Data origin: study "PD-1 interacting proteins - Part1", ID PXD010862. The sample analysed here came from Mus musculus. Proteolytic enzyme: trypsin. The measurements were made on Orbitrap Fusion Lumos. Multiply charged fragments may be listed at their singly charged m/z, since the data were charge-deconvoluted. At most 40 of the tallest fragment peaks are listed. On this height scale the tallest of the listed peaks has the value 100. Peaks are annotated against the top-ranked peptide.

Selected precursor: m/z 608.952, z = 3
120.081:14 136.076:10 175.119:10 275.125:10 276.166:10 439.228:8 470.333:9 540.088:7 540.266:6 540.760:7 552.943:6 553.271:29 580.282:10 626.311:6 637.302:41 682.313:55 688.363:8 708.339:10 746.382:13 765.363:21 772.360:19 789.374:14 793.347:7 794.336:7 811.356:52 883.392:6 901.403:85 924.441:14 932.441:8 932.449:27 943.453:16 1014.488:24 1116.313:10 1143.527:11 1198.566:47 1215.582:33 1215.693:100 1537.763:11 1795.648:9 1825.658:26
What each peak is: 175.119 -> y1+, 276.166 -> y2+, 439.228 -> y3+, 553.271 -> y4+, 682.313 -> y5+, 811.356 -> y6+, 924.441 -> y7+, 772.360 -> b6+, 901.403 -> b7+, 1014.488 -> b8+, 1143.527 -> b9+, 793.347 -> y6-H2O+, 794.336 -> y6-NH3+, 883.392 -> b7-H2O+, 136.076 -> Imm-Y
Best match: VVH(cam)SYEELEENYTR
Probability correct: 55%
Also possible: (cam)-VVHSYEELEENYTR (confidence 10%); anything else (confidence 35%)
Too few site-determining ions to place the modification firmly.
Precursor neutral mass: 1823.834 Da